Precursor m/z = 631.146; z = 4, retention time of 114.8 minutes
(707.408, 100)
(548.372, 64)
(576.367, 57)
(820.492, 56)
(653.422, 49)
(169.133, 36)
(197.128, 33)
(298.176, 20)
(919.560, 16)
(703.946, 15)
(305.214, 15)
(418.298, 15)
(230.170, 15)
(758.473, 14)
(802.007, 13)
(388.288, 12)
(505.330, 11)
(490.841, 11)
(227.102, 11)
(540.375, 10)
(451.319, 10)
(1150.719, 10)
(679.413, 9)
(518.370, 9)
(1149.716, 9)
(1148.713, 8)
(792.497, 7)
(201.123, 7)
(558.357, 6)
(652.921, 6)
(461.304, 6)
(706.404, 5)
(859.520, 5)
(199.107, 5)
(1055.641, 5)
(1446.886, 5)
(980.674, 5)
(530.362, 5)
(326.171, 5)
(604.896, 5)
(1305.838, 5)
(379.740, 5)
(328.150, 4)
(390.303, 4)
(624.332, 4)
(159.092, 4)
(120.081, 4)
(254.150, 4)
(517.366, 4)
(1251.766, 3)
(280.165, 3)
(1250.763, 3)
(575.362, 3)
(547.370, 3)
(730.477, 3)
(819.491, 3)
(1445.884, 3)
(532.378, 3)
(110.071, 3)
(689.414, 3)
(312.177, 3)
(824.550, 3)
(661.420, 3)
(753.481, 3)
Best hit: (tmtpro)-LSAMLVPVTPEVK(tmtpro)PK(tmtpro)
Certainty: 0.99
Mods: a TMTpro tag on the N-terminus, a TMTpro tag on K13 and a TMTpro tag on K15; Elemental formula: C98[13C]21H204N20[15N]6O29S; Calculated monoisotopic mass: 2520.5535 Da; Intensity explained: 81%; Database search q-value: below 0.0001; Protein: High mobility group nucleosome-binding domain-containing protein 5 (HMGN5, P82970); Protein positions: 23-37; Order taken from the database: none
Peak annotations: 169.133 internal VP-CO, 197.128 internal VP, 199.107 internal TP, 201.123 internal VT, 227.102 internal PE, 280.165 internal PVT-H2O, 298.176 internal PVT, 305.214 whole tag, 326.171 internal PEV, 328.150 internal TPE, 390.303 a1, 418.298 b1, 451.319 y1, 490.841 y3++, 505.330 b2, 530.362 y2-H2O, 532.378 internal VK(tmtpro), 540.375 y4++, 548.372 y2, 558.357 b3-H2O, 576.367 b3, 604.896 y5++, 653.422 y6++, 661.420 internal EVK(tmtpro), 679.413 a4, 703.946 y7++, 707.408 b4, 753.481 y8++, 758.473 internal PEVK(tmtpro), 792.497 a5, 802.007 y9++, 820.492 b5, 919.560 b6, 980.674 y3, 1305.838 y6

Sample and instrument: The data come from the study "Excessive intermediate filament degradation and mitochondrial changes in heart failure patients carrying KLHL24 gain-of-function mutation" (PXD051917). The sample under study is from Homo sapiens. Peptides were generated by digestion with trypsin. Which instrument and fragmentation? Orbitrap Exploris 480 and HCD.